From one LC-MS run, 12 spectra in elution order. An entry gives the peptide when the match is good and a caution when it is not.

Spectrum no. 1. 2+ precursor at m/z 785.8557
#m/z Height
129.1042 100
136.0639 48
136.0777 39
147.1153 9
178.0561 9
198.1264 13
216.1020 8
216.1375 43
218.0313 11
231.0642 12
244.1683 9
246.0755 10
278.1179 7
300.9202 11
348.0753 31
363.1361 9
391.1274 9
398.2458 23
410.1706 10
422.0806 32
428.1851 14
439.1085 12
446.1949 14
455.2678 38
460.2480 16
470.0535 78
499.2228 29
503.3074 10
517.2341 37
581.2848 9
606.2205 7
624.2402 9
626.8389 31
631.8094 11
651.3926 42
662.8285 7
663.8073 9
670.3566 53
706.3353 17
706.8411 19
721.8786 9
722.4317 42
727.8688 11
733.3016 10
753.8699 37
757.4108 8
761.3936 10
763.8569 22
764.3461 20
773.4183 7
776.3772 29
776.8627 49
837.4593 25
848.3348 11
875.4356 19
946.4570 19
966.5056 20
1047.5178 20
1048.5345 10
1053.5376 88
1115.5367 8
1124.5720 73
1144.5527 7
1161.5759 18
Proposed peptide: unknown

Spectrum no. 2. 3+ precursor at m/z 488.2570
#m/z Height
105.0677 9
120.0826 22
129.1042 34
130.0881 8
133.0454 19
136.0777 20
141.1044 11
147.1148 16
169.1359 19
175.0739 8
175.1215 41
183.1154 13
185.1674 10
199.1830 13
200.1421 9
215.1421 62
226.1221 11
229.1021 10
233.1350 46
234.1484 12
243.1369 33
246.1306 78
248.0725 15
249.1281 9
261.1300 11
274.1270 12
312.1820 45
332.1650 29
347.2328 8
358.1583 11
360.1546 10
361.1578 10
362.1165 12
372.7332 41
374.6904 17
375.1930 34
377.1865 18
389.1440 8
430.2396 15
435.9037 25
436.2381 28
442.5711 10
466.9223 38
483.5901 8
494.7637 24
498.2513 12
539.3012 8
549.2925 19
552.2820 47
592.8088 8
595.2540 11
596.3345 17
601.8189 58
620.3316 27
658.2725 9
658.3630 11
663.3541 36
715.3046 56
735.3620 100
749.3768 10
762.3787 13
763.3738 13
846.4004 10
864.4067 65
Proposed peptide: M(ox)LVDEDGKLRDR
Confidence: 95%
Explained peaks: y1 at 175.1215 | a2 at 233.1350 | b2 at 261.1300 | y6++ at 372.7332 | precursor-CH4SO+++ at 466.9223 | y8++ at 494.7637 | y9++ at 552.2820 | y10-H2O++ at 592.8088 | y10++ at 601.8189 | y11++ at 658.3630

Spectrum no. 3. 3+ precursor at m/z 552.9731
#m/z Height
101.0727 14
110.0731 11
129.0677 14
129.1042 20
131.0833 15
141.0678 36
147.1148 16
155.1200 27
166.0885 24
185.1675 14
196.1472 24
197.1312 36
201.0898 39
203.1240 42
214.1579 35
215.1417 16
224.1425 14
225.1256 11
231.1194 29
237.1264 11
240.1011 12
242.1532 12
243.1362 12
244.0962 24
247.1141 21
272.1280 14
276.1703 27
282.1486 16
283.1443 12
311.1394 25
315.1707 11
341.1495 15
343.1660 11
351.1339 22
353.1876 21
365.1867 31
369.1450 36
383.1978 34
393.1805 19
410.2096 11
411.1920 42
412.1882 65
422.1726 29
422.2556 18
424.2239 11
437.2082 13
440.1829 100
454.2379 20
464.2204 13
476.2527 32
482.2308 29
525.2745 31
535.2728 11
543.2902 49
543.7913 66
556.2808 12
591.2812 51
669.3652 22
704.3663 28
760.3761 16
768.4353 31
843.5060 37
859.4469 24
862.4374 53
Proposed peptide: AGDVQTEIPQTEIKK
Confidence: 65%
Explained peaks: a2 at 101.0727 | b2 at 129.0677 | y1-H2O at 129.1042 | y1 at 147.1148 | b3 at 244.0962 | a4 at 315.1707 | b4 at 343.1660 | y7++ at 422.2556 | y7 at 843.5060
Likely co-fragmented peptide: QLGTLDAETR [z=2] - b2 at 242.1532 | y2 at 276.1703 | y4 at 476.2527 | y5 at 591.2812 | y6 at 704.3663 | y8 at 862.4374

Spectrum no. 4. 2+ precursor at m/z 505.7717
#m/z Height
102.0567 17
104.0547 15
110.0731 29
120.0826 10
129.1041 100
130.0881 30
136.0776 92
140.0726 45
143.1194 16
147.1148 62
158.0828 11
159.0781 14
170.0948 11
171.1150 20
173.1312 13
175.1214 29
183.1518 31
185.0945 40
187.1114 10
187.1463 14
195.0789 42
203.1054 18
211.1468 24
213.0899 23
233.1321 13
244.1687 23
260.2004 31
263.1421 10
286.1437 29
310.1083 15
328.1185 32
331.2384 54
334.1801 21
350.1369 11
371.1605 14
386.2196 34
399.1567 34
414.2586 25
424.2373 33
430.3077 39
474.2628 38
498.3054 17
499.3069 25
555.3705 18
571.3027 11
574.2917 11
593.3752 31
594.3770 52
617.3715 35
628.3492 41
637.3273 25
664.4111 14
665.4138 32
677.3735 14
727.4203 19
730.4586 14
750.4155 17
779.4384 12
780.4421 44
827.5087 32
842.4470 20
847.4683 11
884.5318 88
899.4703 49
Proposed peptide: YPLYPTEK
Confidence: 90%
Explained peaks: imm. E at 102.0567 | y1-H2O at 129.1041 | y1-NH3 at 130.0881 | imm. Y at 136.0776 | y1 at 147.1148 | a2 at 233.1321 | y7++ at 424.2373 | y4 at 474.2628 | y5 at 637.3273 | y6 at 750.4155 | y7 at 847.4683
Likely co-fragmented peptide: ETDAYVALK [z=2] - y2 at 260.2004 | y3 at 331.2384 | y4 at 430.3077 | y5 at 593.3752 | y6 at 664.4111 | y7 at 779.4384

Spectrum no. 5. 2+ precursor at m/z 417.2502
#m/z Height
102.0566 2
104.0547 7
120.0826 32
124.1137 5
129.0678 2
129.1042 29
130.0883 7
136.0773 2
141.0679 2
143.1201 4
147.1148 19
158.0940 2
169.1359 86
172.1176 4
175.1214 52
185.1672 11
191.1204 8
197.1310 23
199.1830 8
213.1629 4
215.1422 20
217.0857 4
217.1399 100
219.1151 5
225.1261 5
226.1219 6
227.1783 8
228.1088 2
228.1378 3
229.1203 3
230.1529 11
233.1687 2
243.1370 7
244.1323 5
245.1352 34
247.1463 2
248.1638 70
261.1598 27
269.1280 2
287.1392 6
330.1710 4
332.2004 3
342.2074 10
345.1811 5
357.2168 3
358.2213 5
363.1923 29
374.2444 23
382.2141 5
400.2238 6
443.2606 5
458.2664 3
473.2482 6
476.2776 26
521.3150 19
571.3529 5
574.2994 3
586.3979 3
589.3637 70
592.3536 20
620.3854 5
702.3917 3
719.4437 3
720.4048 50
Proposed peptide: IMLLDTK
Confidence: 98%
Explained peaks: imm. M at 104.0547 | y1-H2O at 129.1042 | y1-NH3 at 130.0883 | y1 at 147.1148 | internal LL-CO at 199.1830 | internal DT at 217.0857 | a2 at 217.1399 | internal LL at 227.1783 | internal LD at 229.1203 | y2-H2O at 230.1529 | b2 at 245.1352 | y2 at 248.1638 | internal LDT at 330.1710 | internal LLD at 342.2074 | y3-H2O at 345.1811 | b3 at 358.2213 | y3 at 363.1923 | y4-H2O at 458.2664 | internal MLLD at 473.2482 | y4 at 476.2776 | y5-H2O at 571.3529 | y5 at 589.3637 | y6-H2O at 702.3917 | y6 at 720.4048

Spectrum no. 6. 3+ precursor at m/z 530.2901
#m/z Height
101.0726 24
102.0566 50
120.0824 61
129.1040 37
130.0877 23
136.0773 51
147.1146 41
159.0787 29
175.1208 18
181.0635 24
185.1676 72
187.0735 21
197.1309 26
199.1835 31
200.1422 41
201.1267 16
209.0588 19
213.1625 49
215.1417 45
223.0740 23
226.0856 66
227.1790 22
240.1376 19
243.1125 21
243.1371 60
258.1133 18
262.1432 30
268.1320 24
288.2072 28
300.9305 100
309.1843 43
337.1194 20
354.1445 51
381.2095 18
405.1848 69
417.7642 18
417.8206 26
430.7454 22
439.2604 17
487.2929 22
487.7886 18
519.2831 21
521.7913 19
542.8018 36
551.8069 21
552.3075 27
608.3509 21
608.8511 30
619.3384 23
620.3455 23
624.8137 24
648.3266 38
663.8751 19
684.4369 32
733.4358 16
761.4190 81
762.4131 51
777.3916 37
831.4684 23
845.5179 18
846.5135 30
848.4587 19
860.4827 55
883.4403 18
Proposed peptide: no confident match

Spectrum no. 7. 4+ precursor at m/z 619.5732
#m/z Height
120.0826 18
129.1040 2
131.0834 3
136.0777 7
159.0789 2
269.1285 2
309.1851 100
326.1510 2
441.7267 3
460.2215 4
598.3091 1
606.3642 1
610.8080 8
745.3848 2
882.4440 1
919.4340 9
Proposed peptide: not identified

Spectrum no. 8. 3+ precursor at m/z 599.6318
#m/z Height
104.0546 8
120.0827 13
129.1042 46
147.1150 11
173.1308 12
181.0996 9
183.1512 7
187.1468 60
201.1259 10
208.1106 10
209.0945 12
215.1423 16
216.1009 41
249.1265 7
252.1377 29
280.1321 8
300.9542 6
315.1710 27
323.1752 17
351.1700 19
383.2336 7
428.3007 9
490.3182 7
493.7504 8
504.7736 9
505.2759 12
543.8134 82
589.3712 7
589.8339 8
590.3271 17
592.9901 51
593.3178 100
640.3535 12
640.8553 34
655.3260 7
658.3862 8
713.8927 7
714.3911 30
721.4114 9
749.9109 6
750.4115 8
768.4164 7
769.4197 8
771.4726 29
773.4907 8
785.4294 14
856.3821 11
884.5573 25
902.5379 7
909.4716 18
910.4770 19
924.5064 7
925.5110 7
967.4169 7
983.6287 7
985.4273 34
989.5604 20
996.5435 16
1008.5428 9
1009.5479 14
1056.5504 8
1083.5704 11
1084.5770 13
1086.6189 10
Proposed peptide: not identified

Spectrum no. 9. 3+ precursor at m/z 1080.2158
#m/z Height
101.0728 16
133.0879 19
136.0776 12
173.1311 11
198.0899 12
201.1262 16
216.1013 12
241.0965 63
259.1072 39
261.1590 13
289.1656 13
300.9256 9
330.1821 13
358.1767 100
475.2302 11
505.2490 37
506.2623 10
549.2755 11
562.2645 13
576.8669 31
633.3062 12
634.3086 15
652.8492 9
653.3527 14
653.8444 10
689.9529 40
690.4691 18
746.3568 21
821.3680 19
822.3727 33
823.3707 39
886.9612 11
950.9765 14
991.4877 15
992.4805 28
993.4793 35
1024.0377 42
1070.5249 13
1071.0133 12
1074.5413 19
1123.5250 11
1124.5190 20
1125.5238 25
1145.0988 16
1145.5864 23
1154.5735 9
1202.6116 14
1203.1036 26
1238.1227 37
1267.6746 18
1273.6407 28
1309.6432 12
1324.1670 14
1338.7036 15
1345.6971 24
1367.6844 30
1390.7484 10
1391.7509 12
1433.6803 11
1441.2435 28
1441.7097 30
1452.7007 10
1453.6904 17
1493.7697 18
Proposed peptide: YSQGLPNKDFIDVASHQGSISTNDYQIIK
Confidence: 50%
Explained peaks: imm. Q at 101.0728 | imm. Y at 136.0776 | b5 at 549.2755 | b16++ at 886.9612 | b17++ at 950.9765 | b20-H2O++ at 1070.5249 | precursor-NH3+++ at 1074.5413 | y12 at 1338.7036 | y24++ at 1345.6971 | b26++ at 1433.6803

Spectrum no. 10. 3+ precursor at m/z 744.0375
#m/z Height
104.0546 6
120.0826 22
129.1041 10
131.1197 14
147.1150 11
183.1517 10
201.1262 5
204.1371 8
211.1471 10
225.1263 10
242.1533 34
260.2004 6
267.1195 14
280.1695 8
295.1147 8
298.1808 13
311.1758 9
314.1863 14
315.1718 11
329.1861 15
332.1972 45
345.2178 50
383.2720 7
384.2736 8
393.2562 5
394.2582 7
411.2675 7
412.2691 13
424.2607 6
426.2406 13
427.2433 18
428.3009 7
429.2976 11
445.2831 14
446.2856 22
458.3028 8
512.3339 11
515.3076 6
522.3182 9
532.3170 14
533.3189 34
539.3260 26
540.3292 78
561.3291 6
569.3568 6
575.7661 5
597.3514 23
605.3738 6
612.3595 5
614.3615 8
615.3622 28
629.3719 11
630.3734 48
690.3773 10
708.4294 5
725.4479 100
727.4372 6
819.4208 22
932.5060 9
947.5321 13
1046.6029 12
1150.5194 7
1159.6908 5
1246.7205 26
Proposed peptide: not identified

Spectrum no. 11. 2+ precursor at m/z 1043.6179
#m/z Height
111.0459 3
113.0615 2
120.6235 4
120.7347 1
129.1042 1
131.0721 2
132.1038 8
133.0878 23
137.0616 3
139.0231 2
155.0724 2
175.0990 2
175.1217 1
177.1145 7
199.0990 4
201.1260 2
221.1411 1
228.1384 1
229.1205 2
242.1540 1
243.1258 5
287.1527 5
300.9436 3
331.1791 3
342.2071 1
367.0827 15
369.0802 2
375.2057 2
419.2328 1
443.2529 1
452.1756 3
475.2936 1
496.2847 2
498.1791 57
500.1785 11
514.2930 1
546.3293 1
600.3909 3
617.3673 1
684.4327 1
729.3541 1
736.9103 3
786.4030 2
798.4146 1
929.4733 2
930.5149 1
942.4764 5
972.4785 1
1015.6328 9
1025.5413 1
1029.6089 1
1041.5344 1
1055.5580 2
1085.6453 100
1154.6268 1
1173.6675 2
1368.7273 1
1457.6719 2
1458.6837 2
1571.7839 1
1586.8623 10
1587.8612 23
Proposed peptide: unassigned

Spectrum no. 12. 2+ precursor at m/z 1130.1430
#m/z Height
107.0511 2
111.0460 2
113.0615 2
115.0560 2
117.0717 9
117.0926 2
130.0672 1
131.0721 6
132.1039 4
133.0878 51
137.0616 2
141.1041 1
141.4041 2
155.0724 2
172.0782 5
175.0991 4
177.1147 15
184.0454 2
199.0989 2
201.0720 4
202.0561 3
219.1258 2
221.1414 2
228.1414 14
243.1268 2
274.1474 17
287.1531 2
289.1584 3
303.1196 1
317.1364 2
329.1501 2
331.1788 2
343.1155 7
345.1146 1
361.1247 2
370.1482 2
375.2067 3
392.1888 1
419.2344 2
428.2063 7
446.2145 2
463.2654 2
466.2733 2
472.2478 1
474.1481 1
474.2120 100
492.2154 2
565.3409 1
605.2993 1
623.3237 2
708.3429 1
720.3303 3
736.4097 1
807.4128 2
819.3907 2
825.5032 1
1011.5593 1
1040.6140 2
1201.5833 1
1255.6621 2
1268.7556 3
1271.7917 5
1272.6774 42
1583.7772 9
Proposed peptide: no confident match

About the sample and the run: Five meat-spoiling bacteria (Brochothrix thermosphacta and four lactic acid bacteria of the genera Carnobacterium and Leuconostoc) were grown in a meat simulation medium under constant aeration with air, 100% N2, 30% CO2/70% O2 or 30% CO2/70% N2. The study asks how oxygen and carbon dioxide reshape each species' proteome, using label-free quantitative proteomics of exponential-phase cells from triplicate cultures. Conditions of this sample: material: bacterial cells; medium: meat simulation medium; time: exponential growth phase. Digestion was done with trypsin. Recorded with HCD fragmentation (instrument: Q Exactive HF-X).